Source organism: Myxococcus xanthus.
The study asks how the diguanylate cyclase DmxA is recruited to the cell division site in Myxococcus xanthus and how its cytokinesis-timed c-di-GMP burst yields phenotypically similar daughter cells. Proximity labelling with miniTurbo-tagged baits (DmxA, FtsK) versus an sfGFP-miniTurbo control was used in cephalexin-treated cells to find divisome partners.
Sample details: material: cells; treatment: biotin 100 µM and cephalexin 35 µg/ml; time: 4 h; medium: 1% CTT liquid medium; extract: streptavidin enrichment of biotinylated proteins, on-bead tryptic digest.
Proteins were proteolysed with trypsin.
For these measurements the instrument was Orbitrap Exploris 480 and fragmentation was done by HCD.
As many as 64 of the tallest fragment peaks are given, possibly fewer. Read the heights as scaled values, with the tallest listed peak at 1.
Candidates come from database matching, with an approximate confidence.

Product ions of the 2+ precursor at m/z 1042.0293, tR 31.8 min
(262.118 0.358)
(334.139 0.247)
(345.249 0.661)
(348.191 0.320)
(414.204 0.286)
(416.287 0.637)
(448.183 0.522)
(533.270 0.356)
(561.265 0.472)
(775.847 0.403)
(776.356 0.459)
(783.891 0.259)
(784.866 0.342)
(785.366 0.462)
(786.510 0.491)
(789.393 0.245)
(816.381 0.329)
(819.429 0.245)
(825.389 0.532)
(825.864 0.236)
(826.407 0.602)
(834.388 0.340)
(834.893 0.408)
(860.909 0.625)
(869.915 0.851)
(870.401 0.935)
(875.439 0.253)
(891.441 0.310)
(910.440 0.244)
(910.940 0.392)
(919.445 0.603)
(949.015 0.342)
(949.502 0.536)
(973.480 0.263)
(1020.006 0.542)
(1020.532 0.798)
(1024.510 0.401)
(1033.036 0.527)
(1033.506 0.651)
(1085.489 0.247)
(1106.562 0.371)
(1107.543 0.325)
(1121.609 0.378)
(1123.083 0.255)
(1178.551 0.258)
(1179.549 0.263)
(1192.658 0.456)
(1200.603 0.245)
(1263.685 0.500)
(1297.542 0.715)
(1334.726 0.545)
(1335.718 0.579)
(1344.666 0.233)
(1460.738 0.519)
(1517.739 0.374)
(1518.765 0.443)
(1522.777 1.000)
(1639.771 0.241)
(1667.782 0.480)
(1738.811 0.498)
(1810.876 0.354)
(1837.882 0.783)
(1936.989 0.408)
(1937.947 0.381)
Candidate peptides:
  GEFNIGMAAATPDGLTVAVVK plus a sodium ion in place of a proton (+21.982 Da), site not determined, 90%
Observed mass: 2082.044 Da
Peak annotations:
y16 1522.777
b19 1837.882
b13 1297.542
y3 345.249
precursor-NH3^2 1033.506
y4 416.287
y14+i 1335.718
y14 1334.726
precursor-H2O^2 1033.036
b4 448.183
y13 1263.685
b18 1738.811
y8 786.510
b17 1667.782
b5 561.265
y12 1192.658
y11 1121.609
a5 533.270
b3 334.139
a17 1639.771